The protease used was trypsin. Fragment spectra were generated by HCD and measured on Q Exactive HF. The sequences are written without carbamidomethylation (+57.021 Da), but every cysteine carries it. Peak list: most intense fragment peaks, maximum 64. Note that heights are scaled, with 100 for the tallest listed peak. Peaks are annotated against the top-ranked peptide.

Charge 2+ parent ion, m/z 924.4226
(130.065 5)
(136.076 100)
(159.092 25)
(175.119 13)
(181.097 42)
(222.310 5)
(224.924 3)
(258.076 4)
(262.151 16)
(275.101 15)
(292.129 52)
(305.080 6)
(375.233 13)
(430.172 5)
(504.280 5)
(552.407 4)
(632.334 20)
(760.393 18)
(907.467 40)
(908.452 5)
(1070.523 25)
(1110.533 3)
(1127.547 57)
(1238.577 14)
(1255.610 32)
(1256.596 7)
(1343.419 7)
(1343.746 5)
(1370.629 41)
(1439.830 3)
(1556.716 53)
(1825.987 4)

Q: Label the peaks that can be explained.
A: 175.119 is y1 | 262.151 is y2 | 375.233 is y3 | 504.280 is y4 | 632.334 is y5 | 760.393 is y6 | 907.467 is y7 | 1070.523 is y8 | 1127.547 is y9 | 1255.610 is y10 | 1370.629 is y11 | 1556.716 is y12 | 292.129 is b2 | 1110.533 is y9-NH3 | 1238.577 is y10-NH3 | 275.101 is b2-NH3 | 430.172 is internal QWD | 136.076 is imm Y | 159.092 is imm W

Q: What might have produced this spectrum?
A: YQWDQGYFQQEISR
Posterior probability: 99%

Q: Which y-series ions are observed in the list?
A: y1, y2, y3, y4, y5, y6, y7, y8, y9, y10, y11 and y12.

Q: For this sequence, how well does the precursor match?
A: The calculated m/z equals 924.4210; accordingly, the error equals +1.7 ppm.

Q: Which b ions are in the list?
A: b2.

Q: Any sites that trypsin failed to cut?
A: No missed sites.